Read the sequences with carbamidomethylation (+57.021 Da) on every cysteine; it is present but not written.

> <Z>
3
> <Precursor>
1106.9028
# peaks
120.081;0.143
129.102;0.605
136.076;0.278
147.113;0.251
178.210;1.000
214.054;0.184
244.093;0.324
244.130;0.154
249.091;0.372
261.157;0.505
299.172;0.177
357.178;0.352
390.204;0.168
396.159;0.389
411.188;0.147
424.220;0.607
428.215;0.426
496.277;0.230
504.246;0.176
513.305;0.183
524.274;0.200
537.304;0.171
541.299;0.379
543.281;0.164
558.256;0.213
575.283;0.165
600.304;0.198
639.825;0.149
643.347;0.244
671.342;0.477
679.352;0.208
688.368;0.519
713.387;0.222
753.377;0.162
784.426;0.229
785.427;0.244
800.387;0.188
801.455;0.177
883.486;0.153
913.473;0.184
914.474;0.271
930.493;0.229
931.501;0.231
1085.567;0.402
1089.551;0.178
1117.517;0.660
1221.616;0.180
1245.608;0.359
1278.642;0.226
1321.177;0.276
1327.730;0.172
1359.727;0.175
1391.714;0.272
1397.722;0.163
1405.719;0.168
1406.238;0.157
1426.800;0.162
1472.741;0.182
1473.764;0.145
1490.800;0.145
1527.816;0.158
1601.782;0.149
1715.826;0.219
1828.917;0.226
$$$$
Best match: TM(+15.99)FLGLKEDGLGLVLNENLKSNYSEIYNK
P(correct): 0.99
Modifications: oxidation on M2; Formula: C148H236N36O48S; Calculated mass: 3317.6853 Da; Precursor mass error: +0.4 ppm; Intensity explained: 53%; Precursor neutral mass: 3317.687 Da
Annotated peaks:
immonium F	120.081
y1-H2O	129.102
immonium Y	136.076
y1	147.113
int. NE	244.093
y2-NH3	244.130
b2	249.091
y2	261.157
int. LNE	357.178
b3	396.159
y3	424.220
y4	537.304
b12++	639.825
y11-NH3++	671.342
b6	679.352
y6	753.377
p-CH4SO+++	1085.567
y9	1117.517
b11	1221.616
y10	1245.608
b12	1278.642
b13-CH4SO	1327.730
b13	1391.714
y25++	1405.719
y25++ isotope	1406.238
b14-CH4SO	1426.800
y12	1472.741
b14-NH3	1473.764
b14	1490.800
y13	1601.782
y14	1715.826
y15	1828.917

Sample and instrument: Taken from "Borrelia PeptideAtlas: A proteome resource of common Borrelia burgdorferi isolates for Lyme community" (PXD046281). The specimen is from Borreliella burgdorferi. Recorded for this sample: run type: fraction series; strain: B31-5A4; extract: total proteome, high pH reversed-phase fractionation; fraction: fraction 10.